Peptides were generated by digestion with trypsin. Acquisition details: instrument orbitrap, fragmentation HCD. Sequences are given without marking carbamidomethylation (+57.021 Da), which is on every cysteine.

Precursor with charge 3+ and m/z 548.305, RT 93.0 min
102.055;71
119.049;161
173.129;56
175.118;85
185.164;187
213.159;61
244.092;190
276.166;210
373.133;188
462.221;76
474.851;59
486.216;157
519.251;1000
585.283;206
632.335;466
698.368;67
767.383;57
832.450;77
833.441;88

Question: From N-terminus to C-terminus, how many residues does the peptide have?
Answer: Number of residues: 15.

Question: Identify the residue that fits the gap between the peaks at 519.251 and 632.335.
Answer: The two peaks differ by 113.084; this matches leucine or isoleucine (L/I), residue mass 113.084.

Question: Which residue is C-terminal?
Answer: Arginine, R.

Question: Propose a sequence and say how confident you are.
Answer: IVNEELISILGGETR (confidence 99%)

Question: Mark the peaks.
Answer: 102.055 immonium E, 175.118 y1, 185.164 a2, 213.159 b2, 244.092 int(NE), 276.166 y2, 373.133 int(NEE), 486.216 int(NEEL), 519.251 y5, 585.283 b5, 632.335 y6, 698.368 b6, 832.450 y8

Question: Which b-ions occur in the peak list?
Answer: b2, b5 and b6.